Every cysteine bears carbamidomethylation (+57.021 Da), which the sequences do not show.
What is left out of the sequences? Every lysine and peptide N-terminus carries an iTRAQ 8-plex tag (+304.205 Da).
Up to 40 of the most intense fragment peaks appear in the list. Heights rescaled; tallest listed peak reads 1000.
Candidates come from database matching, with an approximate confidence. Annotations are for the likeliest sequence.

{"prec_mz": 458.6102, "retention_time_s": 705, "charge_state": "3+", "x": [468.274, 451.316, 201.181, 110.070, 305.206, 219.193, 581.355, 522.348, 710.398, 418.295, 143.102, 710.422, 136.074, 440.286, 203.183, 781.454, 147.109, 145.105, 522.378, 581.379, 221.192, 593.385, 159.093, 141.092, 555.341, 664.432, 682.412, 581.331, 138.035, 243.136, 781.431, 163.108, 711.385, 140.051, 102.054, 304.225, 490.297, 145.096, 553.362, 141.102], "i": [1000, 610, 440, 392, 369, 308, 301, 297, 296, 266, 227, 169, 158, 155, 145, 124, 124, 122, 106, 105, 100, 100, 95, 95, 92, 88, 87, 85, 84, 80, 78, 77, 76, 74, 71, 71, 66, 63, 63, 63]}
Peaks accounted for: 451.316 = y1+, 522.348 = y2+, 593.385 = y3+, 664.432 = y4+, 468.274 = b1+, 581.355 = b2+, 710.398 = b3+, 781.431 = b4+, 440.286 = a1+, 553.362 = a2+, 682.412 = a3+, 102.054 = immonium E, 136.074 = immonium Y
Proposed peptides:
1. YIEAAAK (confidence 0.99)
Mods: only the fixed ones; Monoisotopic mass: 1372.8176 Da; Share of listed intensity explained: 45%; Bond coverage: 6 of 6

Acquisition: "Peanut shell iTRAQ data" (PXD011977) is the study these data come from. Taxonomy: Arachis hypogaea. Sample conditions: run type: fraction series; material: shell; extract: high-pH reversed-phase peptide fraction; itraq channels: mixed treatment conditions. The proteins were cleaved with trypsin. The instrument used was TripleTOF 5600.